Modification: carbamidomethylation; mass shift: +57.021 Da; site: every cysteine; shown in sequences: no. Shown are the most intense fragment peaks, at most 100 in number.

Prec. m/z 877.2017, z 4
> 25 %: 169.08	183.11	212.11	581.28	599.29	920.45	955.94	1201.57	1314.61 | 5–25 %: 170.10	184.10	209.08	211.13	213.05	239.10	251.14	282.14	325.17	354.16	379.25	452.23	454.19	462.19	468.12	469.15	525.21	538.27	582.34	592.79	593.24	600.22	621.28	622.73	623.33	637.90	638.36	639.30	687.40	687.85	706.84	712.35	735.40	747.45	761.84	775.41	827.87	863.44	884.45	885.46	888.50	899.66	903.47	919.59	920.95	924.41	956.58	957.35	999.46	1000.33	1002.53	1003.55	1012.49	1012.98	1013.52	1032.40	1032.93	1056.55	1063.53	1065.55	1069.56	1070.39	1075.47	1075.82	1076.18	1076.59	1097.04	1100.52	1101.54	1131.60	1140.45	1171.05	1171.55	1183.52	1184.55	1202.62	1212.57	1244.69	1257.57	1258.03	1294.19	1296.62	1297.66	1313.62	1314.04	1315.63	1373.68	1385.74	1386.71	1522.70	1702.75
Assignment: APLPNLEALHQVEIELSEHALTTDTAIHTDNL
Match probability: 0.99
Mods: none
Precursor mass error: +1.2 ppm
Bond coverage: 19 of 31
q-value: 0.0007
Observed mass: 3504.778 Da
Termini: one end was not made by the enzyme
Order taken from the database: A1-P2, N5-E7, A8-L9, V12-E13, I14-E15, L16-E18, T25-A26, T29-L32
Matched peaks:
462.19: y4
599.29: y5
712.35: y6
884.45: y8
999.46: y9
1100.52: y10
1201.57: y11
1314.61: y12
1385.74: y13
761.84: y14^2+
1294.19: y23^2+
1075.82: y29^3+
169.08: b2
282.14: b3
379.25: b4
735.40: b7
1056.55: b10
592.79: b11^2+
706.84: b13^2+
827.87: b15^2+
1097.04: b20^2+
581.28: y5-H2O
1183.52: y11-H2O
1296.62: y12-H2O
1184.55: b11 or y11-NH3
582.34: y5-H2O M+1
600.22: y5 M+1
885.46: y8 M+1
1000.33: y9 M+1
1101.54: y10 M+1
1202.62: y11 M+1
1315.63: y12 M+1
1386.71: y13 M+1

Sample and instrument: Digest: trypsin. How were the ions fragmented? By HCD. Fragments were measured at unit resolution, so match them within 0.5 m/z.